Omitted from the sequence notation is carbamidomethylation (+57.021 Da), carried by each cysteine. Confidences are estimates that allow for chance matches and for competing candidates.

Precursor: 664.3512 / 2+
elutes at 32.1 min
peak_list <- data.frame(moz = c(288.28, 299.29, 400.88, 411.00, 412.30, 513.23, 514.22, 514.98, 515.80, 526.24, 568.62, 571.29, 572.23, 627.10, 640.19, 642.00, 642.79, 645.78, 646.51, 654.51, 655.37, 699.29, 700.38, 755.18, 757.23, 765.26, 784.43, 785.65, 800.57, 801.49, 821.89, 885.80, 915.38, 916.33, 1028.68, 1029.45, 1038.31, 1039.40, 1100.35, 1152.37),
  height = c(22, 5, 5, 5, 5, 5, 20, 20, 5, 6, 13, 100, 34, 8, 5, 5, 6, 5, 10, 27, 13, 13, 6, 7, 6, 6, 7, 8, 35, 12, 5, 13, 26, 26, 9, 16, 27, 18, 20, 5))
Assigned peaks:
916.33 y_8
1100.35 y_10
1029.45 y_9
757.23 b_7-H2O
412.30 b_4
299.29 b_3
513.23 b_5
Top hit: VQAITDFTAYAK (very likely)
Mods: none | Elemental formula: C61H94N14O19 | Theoretical neutral mass: 1326.6820 Da | Protein: DUF4015 domain-containing protein (C8U37_10887, A0A2T5IL52) | Protein positions: 263-274 | Organism: Trichococcus patagoniensis | Precursor neutral mass: 1326.688 Da | Order not fixed by the main ion series: V1-Q2, D6-K12

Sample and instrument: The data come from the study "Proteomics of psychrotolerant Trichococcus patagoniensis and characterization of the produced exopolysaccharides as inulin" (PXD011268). Species of origin: Trichococcus patagoniensis. Proteolysis: trypsin. MS2 spectra: CID, acquired on LTQ Orbitrap. Low-resolution MS/MS; allow 0.5 m/z on fragment masses.